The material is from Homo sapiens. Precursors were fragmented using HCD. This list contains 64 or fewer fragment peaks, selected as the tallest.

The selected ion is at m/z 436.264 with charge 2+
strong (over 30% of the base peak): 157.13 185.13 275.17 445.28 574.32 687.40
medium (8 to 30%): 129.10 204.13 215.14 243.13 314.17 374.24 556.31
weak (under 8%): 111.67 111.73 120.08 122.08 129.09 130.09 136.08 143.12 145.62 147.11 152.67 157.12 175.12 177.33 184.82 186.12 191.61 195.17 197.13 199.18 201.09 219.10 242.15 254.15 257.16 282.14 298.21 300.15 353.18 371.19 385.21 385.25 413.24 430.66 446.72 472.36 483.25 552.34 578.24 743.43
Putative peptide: ALLEAVAGK (prob. 99%)
Mods: none
Elemental formula: C39H70N10O12
Intensity explained: 88%
Cleavages seen: 7 of 8
Source protein: Trafficking protein particle complex subunit 12 (TRAPPC12, Q8WVT3)
Protein positions: 714-722
Observed mass: 870.513 Da
Order taken from the database: A1-L2
Fragment annotation: y1-H2O 129.10; y1-NH3 130.09; y1 147.11; a2 157.13; b2 185.13; y2-H2O 186.12; int EA 201.09; y2 204.13; int LE-CO 215.14; int AVA 242.15; int LE 243.13; y3-H2O 257.16; y3 275.17; int EAV-H2O 282.14; b3 298.21; int EAV 300.15; int LEA 314.17; int EAVA 371.19; y4 374.24; int LEAV 413.24; y5 445.28; y6-H2O 556.31; y6 574.32; y7 687.40